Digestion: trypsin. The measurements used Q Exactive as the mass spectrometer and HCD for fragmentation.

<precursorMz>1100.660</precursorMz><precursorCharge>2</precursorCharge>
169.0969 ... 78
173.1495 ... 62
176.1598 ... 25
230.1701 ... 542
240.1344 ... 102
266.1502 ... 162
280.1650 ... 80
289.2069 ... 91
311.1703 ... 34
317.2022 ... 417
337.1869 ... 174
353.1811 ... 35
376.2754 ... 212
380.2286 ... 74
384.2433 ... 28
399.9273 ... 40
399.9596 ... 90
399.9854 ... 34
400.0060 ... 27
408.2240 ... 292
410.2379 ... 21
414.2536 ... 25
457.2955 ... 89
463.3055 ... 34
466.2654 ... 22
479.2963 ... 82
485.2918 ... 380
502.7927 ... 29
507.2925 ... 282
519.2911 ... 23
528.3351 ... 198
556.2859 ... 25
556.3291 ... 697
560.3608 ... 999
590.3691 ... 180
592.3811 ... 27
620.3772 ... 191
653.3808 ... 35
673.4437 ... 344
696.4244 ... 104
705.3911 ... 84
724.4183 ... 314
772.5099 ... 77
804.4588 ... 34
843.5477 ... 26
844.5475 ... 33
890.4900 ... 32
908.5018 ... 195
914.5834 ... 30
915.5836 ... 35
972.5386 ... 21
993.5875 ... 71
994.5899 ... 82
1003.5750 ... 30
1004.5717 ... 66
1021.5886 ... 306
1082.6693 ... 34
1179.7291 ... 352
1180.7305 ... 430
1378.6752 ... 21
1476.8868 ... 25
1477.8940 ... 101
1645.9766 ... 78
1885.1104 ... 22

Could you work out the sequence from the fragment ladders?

The 2+ precursor ion, m/z 1100.660, has neutral mass 2199.305 Da.

y ions in order from the C-terminus, measured from water plus a proton (19.018):
y1 376.2754: +357.2576 = K(+229.16)
y2 463.3055: +87.0301 = S
y3 560.3608: +97.0553 = P
y4 673.4437: +113.0829 = L/I
y5 772.5099: +99.0662 = V
y6 843.5477: +71.0378 = A
y7 914.5834: +71.0357 = A
y9 1082.6693: +168.0859 = possibly A + P
y10 1179.7291: +97.0598 = P
y? 1476.8868: +297.1577 = a stretch of undetermined residues
The last y ion falls 723.43 short of MH+, which corresponds to a stretch of undetermined residues

Here is the b series, read from the N-terminus and starting from a proton (1.007):
b1 317.2022: +316.1949 = S with the terminal +229.16
b2 414.2536: +97.0514 = P
b3 485.2918: +71.0382 = A
b4 556.3291: +71.0373 = A
b5 653.3808: +97.0517 = P
b6 724.4183: +71.0375 = A
b8 908.5018: +184.0835 = possibly P + S
b9 1021.5886: +113.0868 = L/I

Together the steps give (+229.16)-SPAAPA<gap 184.0835>LP<gap 168.0859>AAVLPSK(+229.16), with each open stretch written as its mass. L is written for L/I.

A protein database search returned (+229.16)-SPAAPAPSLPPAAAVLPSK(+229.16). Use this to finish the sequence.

PS accounts for the 184.0835 gap (calc. 184.085).
PA accounts for the 168.0859 gap (calc. 168.090).
Calculated mass 2199.303 Da; observed 2199.305 Da.

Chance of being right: 0.99
Ions assigned:
  376.2754 y1
  463.3055 y2
  560.3608 y3
  673.4437 y4
  772.5099 y5
  843.5477 y6
  914.5834 y7
  1082.6693 y9
  1179.7291 y10
  590.3691 y10(2+)
  1476.8868 y13
  317.2022 b1
  414.2536 b2
  485.2918 b3
  556.3291 b4
  653.3808 b5
  724.4183 b6
  908.5018 b8
  1021.5886 b9
  890.4900 b8-18
  1003.5750 b9-18
  289.2069 a1
  457.2955 a3
  528.3351 a4
  696.4244 a6
  993.5875 a9
  169.0969 internal PA
  240.1344 internal PAA
  266.1502 internal PAP
  311.1703 internal AAPA
  337.1869 internal PAAP
  353.1811 internal PAPS
  408.2240 internal PAAPA
  410.2379 internal PAAAV
  466.2654 internal PAPSL
  507.2925 internal PPAAAV
  230.1701 tag ion
  915.5836 y7 isotope
  994.5899 a9 isotope
  1180.7305 y10 isotope